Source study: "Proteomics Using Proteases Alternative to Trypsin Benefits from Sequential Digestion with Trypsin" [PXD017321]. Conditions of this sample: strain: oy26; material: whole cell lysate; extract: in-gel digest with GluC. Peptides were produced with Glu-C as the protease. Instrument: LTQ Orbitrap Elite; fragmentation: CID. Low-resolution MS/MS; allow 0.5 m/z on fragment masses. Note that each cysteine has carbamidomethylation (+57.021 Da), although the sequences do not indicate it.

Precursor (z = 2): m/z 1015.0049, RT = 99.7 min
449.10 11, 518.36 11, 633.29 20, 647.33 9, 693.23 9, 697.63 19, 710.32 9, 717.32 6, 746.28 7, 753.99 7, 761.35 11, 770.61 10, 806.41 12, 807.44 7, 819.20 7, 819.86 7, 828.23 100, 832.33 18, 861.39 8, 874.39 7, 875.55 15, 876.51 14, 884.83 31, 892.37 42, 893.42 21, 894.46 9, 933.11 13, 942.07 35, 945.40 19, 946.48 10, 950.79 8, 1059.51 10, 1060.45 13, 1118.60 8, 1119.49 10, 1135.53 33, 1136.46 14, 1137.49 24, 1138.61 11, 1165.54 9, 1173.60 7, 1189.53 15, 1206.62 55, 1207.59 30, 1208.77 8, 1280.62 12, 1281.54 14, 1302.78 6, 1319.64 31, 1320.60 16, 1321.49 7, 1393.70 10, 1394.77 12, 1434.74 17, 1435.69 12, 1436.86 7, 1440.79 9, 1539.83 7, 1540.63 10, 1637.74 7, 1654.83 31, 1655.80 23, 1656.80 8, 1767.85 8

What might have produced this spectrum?
1) FNIGYDIAKDRFVDLNE, 99%

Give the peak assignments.
892.37 y7
1135.53 y9 +KD
1206.62 y10 +A
1319.64 y11 +I
1434.74 y12 +D
1654.83 y14 +GY
710.32 b6
894.46 b8 +IA
1137.49 b10 +KD
647.33 b11^2 +R
1440.79 b12 +F
1539.83 b13 +V
770.61 b13^2
874.39 y7-18
1118.60 y9-17
1189.53 y10-17
1302.78 y11-17
693.23 b6-17
806.41 b7-17
1119.49 b10-18
828.23 y14^2 or b14^2
884.83 y15^2 or b15^2
807.44 b7-17+i
893.42 y7+i
1136.46 y9+i
1138.61 b10+i
1207.59 y10+i
1320.60 y11+i
1435.69 y12+i
1655.80 y14+i

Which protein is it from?
Heat shock protein 60, mitochondrial (hsp60, Q09864), residues 509 to 525.